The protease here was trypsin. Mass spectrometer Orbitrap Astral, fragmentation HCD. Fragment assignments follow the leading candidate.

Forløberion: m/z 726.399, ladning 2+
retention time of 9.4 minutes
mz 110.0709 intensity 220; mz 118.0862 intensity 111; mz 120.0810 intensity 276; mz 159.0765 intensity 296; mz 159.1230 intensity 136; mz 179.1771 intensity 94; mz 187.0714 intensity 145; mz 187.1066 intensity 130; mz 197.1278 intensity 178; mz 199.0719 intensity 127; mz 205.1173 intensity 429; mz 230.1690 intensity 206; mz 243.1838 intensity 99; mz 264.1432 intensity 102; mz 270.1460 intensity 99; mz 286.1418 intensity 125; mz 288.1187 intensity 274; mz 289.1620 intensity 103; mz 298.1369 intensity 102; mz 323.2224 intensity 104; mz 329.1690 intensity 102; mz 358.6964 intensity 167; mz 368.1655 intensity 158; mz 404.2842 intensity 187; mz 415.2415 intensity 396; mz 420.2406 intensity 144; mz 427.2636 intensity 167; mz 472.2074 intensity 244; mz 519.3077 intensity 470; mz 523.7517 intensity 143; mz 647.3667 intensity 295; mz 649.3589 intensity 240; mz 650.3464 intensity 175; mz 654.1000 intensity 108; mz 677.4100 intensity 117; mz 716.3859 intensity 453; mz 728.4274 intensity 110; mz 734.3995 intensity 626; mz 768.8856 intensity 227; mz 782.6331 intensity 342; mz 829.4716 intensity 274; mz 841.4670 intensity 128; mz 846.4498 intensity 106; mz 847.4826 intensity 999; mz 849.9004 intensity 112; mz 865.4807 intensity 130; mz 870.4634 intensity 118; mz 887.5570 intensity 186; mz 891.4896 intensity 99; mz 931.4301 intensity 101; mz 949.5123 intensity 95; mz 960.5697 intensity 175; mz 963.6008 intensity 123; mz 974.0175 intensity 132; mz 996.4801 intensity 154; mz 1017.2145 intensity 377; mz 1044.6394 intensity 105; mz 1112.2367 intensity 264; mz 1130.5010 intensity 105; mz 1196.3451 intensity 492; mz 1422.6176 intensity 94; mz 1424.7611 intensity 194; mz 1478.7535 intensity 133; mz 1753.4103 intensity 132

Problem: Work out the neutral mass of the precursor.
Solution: 1450.783 Da = 2 × (m/z − 1.00728).

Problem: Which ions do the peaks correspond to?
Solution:
y1 118.0862
y2 205.1173
b1 404.2842
b2 519.3077
b3 647.3667
b4 734.3995
b5 847.4826
b6 960.5697
y2-H2O 187.1066
b4-H2O 716.3859
b5-H2O 829.4716
internal TGE 288.1187

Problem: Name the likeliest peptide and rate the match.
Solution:
  [TMTpro]-VDQSILTGESV | very high, 99%